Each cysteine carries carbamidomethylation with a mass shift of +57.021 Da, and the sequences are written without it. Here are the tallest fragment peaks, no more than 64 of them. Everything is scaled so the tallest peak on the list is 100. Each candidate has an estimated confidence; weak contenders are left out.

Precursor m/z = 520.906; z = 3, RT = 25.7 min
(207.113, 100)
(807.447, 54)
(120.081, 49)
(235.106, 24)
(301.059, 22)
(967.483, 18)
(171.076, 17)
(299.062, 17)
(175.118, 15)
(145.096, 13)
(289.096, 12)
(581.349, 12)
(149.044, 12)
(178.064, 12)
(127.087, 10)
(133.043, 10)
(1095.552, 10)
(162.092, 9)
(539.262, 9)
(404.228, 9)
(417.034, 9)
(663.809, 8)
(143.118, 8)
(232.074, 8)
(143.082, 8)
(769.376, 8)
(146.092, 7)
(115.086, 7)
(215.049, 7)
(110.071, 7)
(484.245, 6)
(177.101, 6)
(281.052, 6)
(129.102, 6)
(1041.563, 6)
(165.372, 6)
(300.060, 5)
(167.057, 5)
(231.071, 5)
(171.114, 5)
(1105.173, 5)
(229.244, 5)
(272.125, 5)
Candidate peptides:
1. SFACQCPEGHVLR	99%
Formula: C65H101N21O20S2 | Calculated monoisotopic mass: 1559.6973 Da | Matched intensity: 60% | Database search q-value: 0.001
Labelled peaks:
a2: 207.113
y7: 807.447
imm F: 120.081
b2: 235.106
y8: 967.483
y1: 175.118
int(CQ): 289.096
y5: 581.349
imm C(cam): 133.043
y9: 1095.552
y9-H2O^2: 539.262
y7^2: 404.228
y11^2: 663.809
int(AC): 232.074
imm H: 110.071
y8^2: 484.245

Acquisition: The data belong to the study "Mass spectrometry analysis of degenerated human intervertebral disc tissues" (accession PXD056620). Sample from Homo sapiens. The sample: material: intervertebral disc; clinical group: degenerative disc disease. Proteins were subjected to digestion with trypsin. Instrument used: Q Exactive HF. Fragmentation used: HCD.